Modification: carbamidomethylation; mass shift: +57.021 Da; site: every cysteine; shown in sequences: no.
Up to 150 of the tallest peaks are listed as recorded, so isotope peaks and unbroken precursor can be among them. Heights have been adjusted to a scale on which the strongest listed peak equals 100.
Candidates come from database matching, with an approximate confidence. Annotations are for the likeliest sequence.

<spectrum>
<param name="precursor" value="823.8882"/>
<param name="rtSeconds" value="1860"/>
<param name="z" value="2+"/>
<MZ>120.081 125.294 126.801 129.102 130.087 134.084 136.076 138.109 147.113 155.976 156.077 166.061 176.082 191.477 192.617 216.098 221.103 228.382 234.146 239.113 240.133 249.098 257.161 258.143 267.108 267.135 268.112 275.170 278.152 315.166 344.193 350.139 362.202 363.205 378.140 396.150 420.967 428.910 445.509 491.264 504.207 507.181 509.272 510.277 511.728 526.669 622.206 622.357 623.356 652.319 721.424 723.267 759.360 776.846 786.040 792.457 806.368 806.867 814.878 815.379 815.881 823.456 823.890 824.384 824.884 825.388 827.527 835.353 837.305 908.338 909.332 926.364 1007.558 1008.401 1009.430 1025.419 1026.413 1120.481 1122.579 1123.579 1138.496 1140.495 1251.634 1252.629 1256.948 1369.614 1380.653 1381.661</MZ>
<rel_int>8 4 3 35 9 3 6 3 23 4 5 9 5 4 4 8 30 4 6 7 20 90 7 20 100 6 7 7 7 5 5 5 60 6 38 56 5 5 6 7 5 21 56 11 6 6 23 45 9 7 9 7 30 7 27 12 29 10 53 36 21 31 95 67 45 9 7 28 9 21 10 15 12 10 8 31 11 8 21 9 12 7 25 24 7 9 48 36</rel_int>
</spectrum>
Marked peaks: y1 at 147.113, y2 at 275.170, y3 at 362.202, y4 at 509.272, y5 at 622.357, y6 at 721.424, y7 at 792.457, y9 at 1007.558, y10 at 1122.579, y11 at 1251.634, y12 at 1380.653, y13++ at 759.360, b2 at 267.108, b3 at 396.150, b9 at 1025.419, b10 at 1138.496, y1-H2O at 129.102, y1-NH3 at 130.087, y2-H2O at 257.161, y2-NH3 at 258.143, y3-H2O at 344.193, y4-H2O at 491.264, b2-H2O at 249.098, b3-H2O at 378.140, b4-H2O at 507.181, b5-H2O at 622.206, b6-H2O at 723.267, b7-H2O at 837.305, b8-H2O at 908.338, b9-NH3 at 1008.401, b9-H2O++ at 504.207, b10-H2O at 1120.481, a2 at 239.113, precursor-H2O++ at 814.878, precursor++ at 823.890, internal-TN at 216.098, immonium F at 120.081, b2 iso1 at 268.112, y3 iso1 at 363.205, y4 iso1 at 510.277, y5 iso1 at 623.356, precursor-H2O++ iso1 at 815.379, precursor-H2O++ iso2 at 815.881, b9 iso1 at 1026.413, y10 iso1 at 1123.579, y11 iso1 at 1252.629, y12 iso1 at 1381.661
Best hit: EHEEDTNAVIFSQK
Probability correct: 99%
Close rivals: none
Modified residues: none | Formula: C70H107N19O27 | Precursor error: +2.1 ppm | Share of listed intensity explained: 71% | Cleavages seen: 12 of 13 | Order not fixed by the main ion series: T6-N7

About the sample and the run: The biological source of the sample is Homo sapiens. Sample conditions: strain: K562; treatment: none (nuclear proteome); extract: nuclear extract, FASP digest; method: label-free, SAX fractionation; fraction: SAX pH 4. Precursors were fragmented using HCD.